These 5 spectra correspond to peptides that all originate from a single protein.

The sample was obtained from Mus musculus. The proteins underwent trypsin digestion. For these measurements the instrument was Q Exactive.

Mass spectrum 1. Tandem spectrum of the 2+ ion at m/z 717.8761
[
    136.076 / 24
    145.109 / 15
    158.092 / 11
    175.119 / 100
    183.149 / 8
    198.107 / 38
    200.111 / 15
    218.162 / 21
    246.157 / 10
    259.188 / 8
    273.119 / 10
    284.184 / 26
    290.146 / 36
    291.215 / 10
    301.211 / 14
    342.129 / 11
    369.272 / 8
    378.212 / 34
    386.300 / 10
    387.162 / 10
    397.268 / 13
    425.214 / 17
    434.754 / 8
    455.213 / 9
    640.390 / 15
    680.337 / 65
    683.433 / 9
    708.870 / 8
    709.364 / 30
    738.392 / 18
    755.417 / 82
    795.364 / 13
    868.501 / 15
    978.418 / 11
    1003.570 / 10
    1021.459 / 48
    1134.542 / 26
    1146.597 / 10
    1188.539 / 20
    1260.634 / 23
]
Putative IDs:
* (itraq4)-RLPEDLYNDR, almost certain
Fragment assignments:
175.119  y1+
290.146  y2+
680.337  y5+
795.364  y6+
1021.459  y8+
1134.542  y9+
301.211  b1+
640.390  b4+
755.417  b5+
378.212  b5++
868.501  b6+
434.754  b6++
1260.634  b9+
158.092  y1-NH3+
273.119  y2-NH3+
387.162  y3-NH3+
397.268  b2-NH3+
738.392  b5-NH3+
386.300  a2+
708.870  precursor-H2O++
709.364  precursor-NH3++
342.129  int PED
455.213  int LPED
136.076  immonium Y
145.109  intact tag

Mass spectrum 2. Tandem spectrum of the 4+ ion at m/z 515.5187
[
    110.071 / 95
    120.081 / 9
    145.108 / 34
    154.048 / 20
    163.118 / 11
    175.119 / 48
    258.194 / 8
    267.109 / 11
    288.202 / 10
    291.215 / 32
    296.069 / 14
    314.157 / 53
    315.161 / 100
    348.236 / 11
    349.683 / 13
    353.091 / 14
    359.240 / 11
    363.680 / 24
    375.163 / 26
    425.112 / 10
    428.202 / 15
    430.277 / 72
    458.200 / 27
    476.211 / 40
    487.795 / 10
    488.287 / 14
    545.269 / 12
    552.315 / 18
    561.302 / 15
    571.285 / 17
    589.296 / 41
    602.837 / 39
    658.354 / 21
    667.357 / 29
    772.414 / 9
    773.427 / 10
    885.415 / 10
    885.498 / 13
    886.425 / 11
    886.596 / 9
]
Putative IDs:
* (itraq4)-DDTLHETEDVK(itraq4)EAIR, almost certain
Fragment assignments:
175.119  y1+
288.202  y2+
359.240  y3+
488.287  y4+
430.277  y6++
487.795  y7++
552.315  y8++
602.837  y9++
667.357  y10++
375.163  b2+
476.211  b3+
589.296  b4+
363.680  b5++
428.202  b6++
886.425  b13++
658.354  y10-H2O++
458.200  b3-H2O+
571.285  b4-H2O+
561.302  a4+
267.109  int HE
110.071  immonium H
145.108  intact tag

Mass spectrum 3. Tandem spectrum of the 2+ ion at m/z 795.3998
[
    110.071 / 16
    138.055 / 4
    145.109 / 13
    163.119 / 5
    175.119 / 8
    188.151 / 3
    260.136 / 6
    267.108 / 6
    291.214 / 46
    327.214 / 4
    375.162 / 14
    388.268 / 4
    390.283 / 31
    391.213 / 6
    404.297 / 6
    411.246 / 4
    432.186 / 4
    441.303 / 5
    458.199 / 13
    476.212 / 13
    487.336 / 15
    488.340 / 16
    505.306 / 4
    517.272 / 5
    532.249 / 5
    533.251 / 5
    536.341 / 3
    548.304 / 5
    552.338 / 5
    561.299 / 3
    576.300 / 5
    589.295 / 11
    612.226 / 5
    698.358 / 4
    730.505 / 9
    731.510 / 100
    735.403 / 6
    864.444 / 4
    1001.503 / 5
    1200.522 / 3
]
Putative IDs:
* (itraq4)-DDTLHETEDVK(itraq4), almost certain
Fragment assignments:
291.214  y1+
390.283  y2+
505.306  y3+
735.403  y5+
864.444  y6+
1001.503  y7+
260.136  b1+
375.162  b2+
476.212  b3+
589.295  b4+
1200.522  b9+
458.199  b3-H2O+
561.299  a4+
267.108  int HE
110.071  immonium H
145.109  intact tag

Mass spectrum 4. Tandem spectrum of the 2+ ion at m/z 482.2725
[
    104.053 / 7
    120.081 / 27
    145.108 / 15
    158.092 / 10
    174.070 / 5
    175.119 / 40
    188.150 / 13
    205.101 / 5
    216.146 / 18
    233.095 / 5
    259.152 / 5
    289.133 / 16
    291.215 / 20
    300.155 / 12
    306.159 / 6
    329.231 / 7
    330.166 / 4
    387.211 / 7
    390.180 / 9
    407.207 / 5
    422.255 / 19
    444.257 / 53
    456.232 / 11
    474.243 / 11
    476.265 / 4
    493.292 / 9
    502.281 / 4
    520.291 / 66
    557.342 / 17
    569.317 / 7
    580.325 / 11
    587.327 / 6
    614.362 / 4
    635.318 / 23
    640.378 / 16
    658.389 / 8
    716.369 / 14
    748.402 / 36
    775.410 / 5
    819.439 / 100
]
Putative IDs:
* (itraq4)-ALDLTMR, almost certain
Fragment assignments:
175.119  y1+
306.159  y2+
407.207  y3+
520.291  y4+
635.318  y5+
748.402  y6+
216.146  b1+
329.231  b2+
444.257  b3+
557.342  b4+
658.389  b5+
158.092  y1-NH3+
289.133  y2-NH3+
390.180  y3-NH3+
502.281  y4-H2O+
640.378  b5-H2O+
188.150  a1+
205.101  int TM-CO
233.095  int TM
330.166  int DLT
104.053  immonium M
145.108  intact tag

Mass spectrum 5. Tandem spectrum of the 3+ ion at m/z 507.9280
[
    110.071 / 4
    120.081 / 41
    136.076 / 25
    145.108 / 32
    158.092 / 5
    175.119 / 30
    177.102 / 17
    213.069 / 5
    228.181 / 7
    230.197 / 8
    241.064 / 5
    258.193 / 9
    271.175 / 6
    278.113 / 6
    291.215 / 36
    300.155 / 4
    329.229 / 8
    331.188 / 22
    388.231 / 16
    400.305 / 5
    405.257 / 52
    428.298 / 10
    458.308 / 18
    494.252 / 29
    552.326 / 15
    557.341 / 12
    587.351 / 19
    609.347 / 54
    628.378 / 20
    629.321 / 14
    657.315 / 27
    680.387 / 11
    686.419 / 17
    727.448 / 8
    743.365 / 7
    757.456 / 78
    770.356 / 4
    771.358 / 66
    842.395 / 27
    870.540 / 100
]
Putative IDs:
* (itraq4)-WYYNAAGFNK(itraq4), almost certain
Fragment assignments:
291.215  y1+
405.257  y2+
552.326  y3+
609.347  y4+
680.387  y5+
331.188  b1+
494.252  b2+
657.315  b3+
771.358  b4+
842.395  b5+
388.231  y2-NH3+
629.321  a3+
743.365  a4+
278.113  int YN
120.081  immonium F
136.076  immonium Y
145.108  intact tag

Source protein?
Cytochrome b-c1 complex subunit 7 (Uqcrb, Q9D855).

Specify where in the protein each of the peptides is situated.
WYYNAAGFNK (20-29), DDTLHETEDVK (35-45), DDTLHETEDVKEAIR (35-49), RLPEDLYNDR (50-59), ALDLTMR (66-72).

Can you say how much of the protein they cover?
The covered part amounts to 42 of 111 residues (38%).